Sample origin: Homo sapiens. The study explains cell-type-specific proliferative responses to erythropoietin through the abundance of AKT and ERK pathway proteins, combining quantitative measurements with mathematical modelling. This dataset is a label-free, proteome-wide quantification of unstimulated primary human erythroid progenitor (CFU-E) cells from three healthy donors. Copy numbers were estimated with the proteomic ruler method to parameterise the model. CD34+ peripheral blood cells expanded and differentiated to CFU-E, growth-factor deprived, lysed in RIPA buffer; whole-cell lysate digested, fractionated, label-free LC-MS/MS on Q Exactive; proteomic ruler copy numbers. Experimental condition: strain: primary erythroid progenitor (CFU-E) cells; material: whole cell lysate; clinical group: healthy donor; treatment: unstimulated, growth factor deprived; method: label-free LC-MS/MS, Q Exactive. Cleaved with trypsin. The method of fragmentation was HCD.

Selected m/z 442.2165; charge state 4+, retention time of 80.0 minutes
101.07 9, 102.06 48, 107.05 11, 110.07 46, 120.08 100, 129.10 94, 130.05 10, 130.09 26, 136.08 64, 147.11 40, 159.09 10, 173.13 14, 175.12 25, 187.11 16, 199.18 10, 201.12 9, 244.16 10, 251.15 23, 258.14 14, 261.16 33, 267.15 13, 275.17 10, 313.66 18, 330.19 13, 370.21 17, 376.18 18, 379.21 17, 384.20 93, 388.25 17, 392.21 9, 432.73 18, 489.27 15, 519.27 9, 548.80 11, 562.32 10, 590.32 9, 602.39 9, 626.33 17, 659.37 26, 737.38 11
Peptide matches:
1. NYKSEEEFIHIN(+0.98)NK [0.80]
2. NYKSEEEFIHINN(+0.98)K [0.10]
Source protein: Lysine--tRNA ligase (KARS1, Q15046)
Protein positions: 162-175
Organism: Homo sapiens
Measured neutral mass: 1764.837 Da
Fragment assignments (top candidate):
101.07 9 [?], 102.06 48 [imm E], 107.05 11 [?], 110.07 46 [imm H], 120.08 100 [imm F], 129.10 94 [y(1)-H2O], 130.05 10 [?], 130.09 26 [y(1)-NH3], 136.08 64 [imm Y], 147.11 40 [y(1)], 159.09 10 [?], 173.13 14 [?], 175.12 25 [?], 187.11 16 [?], 199.18 10 [?], 201.12 9 [?], 244.16 10 [?], 251.15 23 [IH internal], 258.14 14 [?], 261.16 33 [y(2)], 267.15 13 [?], 275.17 10 [?], 313.66 18 [y(5)++], 330.19 13 [?], 370.21 17 [y(6)++], 376.18 18 [y(3)], 379.21 17 [?], 384.20 93 [?], 388.25 17 [?], 392.21 9 [?], 432.73 18 [?], 489.27 15 [y(4)], 519.27 9 [?], 548.80 11 [?], 562.32 10 [?], 590.32 9 [?], 602.39 9 [?], 626.33 17 [y(5)], 659.37 26 [?], 737.38 11 [?]